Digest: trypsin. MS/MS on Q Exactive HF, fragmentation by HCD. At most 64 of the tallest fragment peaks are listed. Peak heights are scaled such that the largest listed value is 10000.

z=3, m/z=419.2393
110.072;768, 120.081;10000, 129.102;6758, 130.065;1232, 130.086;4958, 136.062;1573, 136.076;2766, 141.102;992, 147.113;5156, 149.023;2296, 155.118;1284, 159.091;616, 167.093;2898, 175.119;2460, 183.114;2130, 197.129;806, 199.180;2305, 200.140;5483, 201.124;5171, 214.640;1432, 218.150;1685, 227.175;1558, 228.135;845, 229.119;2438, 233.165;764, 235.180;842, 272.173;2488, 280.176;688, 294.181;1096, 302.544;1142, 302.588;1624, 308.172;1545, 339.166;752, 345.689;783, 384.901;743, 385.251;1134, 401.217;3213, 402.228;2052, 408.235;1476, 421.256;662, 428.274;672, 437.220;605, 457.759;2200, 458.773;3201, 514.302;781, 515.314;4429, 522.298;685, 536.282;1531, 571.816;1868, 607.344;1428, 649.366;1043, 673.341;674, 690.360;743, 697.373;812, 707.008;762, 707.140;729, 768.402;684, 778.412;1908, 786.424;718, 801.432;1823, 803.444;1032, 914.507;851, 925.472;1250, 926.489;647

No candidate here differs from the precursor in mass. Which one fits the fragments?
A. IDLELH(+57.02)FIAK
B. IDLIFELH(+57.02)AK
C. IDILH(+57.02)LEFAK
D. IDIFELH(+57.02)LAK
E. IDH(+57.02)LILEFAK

Option: C; peptide: IDILH(+57.02)LEFAK. For the b and y ions, the match counts are 9 for A, 9 for B, 12 for C, 8 for D and 9 for E.

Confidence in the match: fairly confident
Interpreted peaks:
110.072  immonium H
120.081  immonium F
129.102  y(1)-H2O
130.086  y(1)-NH3
147.113  y(1)
183.114  y(3)++
200.140  y(2)-H2O
201.124  a(2)
218.150  y(2)
229.119  b(2)
401.217  y(6)++
421.256  int ILH(+57.02)
457.759  y(7)++
514.302  y(8)++
536.282  int DILH(+57.02)
571.816  y(9)++
607.344  y(5)
649.366  b(5)
801.432  y(6)
914.507  y(7)